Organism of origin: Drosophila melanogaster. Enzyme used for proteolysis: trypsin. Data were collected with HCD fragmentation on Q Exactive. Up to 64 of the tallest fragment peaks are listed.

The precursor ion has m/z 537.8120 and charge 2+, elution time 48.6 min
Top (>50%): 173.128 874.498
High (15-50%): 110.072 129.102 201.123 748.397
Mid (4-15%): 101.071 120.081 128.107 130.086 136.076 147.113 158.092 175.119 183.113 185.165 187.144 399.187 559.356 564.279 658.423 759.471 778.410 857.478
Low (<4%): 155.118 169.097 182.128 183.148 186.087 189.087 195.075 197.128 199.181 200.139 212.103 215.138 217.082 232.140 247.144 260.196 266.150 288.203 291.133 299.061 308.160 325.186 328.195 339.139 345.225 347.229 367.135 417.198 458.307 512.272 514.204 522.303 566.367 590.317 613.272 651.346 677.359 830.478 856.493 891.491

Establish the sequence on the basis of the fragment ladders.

The neutral mass calculated from the precursor m/z 537.8120 and charge 2+ is 1073.609 Da.

Start at 19.018 (water plus a proton) and follow the y series from the C-terminus:
y1 175.119: +156.101 = R
y2 232.140: +57.021 = G
y3 345.225: +113.085 = L/I
y4 458.307: +113.082 = L/I
y5 559.356: +101.049 = T
y6 658.423: +99.067 = V
y7 759.471: +101.048 = T
y8 874.498: +115.027 = a gap consistent with D
The whole peptide (MH+) lies 200.12 above the last y ion, matching a mass that would fit L/I + S, or T + V

Starting from a proton (1.007), the b series reads from the N-terminus:
b2 201.123: +200.116 = a mass that would fit L/I + S, or T + V
b4 417.198: +216.075 = a mass that would fit C + L/I, or D + T, or E + S

The steps fix [200.116][115.027]TVTLLGR, where a mass stands for residues that they leave open. L is written for L/I.

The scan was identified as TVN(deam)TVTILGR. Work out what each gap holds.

200.116: TV, 200.116 by calculation
115.027: N(deam), 115.027 by calculation
Peptide mass: 1073.608 Da (calculated).

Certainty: very strong, 99%
Matched peaks: [(175.119, "y1 +R"), (232.140, "y2 +G"), (345.225, "y3 +L"), (458.307, "y4 +I"), (559.356, "y5 +T"), (658.423, "y6 +V"), (759.471, "y7 +T"), (874.498, "y8 +N(deam)"), (201.123, "b2 +TV"), (417.198, "b4 +N(deam)T"), (158.092, "y1-NH3"), (328.195, "y3-NH3"), (856.493, "y8-H2O"), (857.478, "y8-NH3"), (183.113, "b2-H2O"), (399.187, "b4-H2O"), (173.128, "a2"), (187.144, "TI-CO internal"), (189.087, "N(deam)T-CO internal"), (197.128, "TI-H2O internal"), (215.138, "TI internal"), (217.082, "N(deam)T internal")]